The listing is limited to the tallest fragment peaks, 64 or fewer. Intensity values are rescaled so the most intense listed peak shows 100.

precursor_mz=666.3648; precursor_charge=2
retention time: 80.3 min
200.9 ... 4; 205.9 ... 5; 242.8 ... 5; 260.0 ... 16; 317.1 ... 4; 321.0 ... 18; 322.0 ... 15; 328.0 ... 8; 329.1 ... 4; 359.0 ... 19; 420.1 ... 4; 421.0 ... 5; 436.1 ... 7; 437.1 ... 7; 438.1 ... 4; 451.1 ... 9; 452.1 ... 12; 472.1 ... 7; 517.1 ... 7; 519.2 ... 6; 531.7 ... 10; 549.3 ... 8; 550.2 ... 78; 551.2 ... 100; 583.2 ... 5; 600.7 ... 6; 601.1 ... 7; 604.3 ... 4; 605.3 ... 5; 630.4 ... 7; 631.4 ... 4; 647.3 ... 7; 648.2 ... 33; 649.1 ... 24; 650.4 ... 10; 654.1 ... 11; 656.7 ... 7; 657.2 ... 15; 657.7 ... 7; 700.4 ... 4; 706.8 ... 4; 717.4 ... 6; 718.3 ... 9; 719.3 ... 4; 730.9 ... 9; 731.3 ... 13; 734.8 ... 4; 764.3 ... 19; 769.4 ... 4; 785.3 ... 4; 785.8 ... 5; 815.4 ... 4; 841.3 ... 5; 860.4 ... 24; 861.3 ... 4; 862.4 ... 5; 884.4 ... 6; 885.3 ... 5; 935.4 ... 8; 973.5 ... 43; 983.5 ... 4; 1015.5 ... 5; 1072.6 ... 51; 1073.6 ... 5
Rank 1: MQVIETLAEGLK
Conf.: 99%
Formula: C58H102N14O19S; Theoretical neutral mass: 1330.7166 Da; Error: -1.2 ppm; Intensity explained: 31%
Explained peaks: {"260.0": "b2", "317.1": "y3", "359.0": "b3", "472.1": "b4", "517.1": "y5", "583.2": "b5-H2O", "600.7": "y11²⁺", "601.1": "b5", "630.4": "y6", "657.2": "precursor-H2O²⁺", "731.3": "y7", "815.4": "b7", "860.4": "y8", "861.3": "y8 isotope", "973.5": "y9", "1015.5": "b9", "1072.6": "y10", "1073.6": "y10 isotope"}

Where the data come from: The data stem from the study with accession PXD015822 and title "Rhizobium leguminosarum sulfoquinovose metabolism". Sample species: Rhizobium cf. leguminosarum. Experimental condition: material: whole cell lysate; treatment: sulfoquinovose. The protease used was trypsin. Which instrument and fragmentation? LTQ Orbitrap Elite and CID. Fragment tolerance: 0.5 m/z.